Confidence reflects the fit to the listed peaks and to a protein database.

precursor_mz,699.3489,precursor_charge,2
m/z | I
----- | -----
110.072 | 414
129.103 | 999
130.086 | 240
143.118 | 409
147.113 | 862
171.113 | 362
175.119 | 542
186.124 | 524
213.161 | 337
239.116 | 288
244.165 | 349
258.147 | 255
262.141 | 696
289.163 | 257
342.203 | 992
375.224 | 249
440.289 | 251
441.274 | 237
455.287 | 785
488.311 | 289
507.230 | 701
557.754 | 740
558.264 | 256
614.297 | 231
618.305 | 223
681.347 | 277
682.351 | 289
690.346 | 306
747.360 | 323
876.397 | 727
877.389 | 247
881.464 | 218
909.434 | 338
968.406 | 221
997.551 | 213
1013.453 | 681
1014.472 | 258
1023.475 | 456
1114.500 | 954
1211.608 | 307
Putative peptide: GLITHEEENLDK
Confidence: 0.99
Also possible: none close
Explained intensity: 59%
Bond coverage: 10 of 11
Measured neutral mass: 1396.683 Da
Peak annotations: y1+ = 147.113, y2+ = 262.141, y3+ = 375.224, y5+ = 618.305, y6+ = 747.360, y7+ = 876.397, y8+ = 1013.453, y8++ = 507.230, y9+ = 1114.500, y9++ = 557.754, y10++ = 614.297, b2+ = 171.113, b8+ = 909.434, b9+ = 1023.475, y1-H2O+ = 129.103, y1-NH3+ = 130.086, a2+ = 143.118, precursor-H2O++ = 690.346, TH internal = 239.116, imm(H) = 110.072

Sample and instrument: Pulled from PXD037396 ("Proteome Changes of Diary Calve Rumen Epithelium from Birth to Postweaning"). The origin of the sample is Bos taurus. Sample details: strain: Holstein; material: rumen epithelium. The sample was digested using trypsin. Spectra were recorded on Q Exactive HF using HCD fragmentation.